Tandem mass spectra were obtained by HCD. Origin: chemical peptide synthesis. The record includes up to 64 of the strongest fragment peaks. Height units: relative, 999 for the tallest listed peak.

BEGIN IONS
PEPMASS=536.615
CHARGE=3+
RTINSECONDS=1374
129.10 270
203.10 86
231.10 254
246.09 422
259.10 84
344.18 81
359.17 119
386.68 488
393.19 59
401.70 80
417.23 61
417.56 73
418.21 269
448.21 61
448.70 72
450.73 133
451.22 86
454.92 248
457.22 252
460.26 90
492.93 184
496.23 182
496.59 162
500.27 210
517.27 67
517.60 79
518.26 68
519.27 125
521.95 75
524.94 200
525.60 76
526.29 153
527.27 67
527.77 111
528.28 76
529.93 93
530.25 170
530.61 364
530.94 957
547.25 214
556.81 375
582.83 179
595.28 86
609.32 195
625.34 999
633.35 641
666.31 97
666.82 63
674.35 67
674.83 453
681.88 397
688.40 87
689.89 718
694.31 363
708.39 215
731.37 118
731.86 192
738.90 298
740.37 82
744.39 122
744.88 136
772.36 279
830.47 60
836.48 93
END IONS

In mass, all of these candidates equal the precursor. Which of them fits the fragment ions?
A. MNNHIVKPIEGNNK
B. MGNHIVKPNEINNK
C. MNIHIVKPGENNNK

The peptide is MNIHIVKPGENNNK (C).

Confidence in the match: 0.99
Peak identities:
| m/z | ion |
|---|---|
| 129.10 | y1-H2O |
| 246.09 | b2 |
| 359.17 | b3 |
| 386.68 | y7 2+ |
| 417.23 | y11 3+ |
| 450.73 | y8 2+ |
| 454.92 | y12 3+ |
| 492.93 | y13 3+ |
| 496.23 | b4 |
| 500.27 | y9 2+ |
| 530.94 | precursor-NH3 3+ |
| 556.81 | y10 2+ |
| 609.32 | b5 |
| 625.34 | y11 2+ |
| 674.35 | b12 2+ |
| 681.88 | y12 2+ |
| 708.39 | b6 |
| 731.37 | b13 2+ |
| 738.90 | y13 2+ |
| 772.36 | y7 |
| 836.48 | b7 |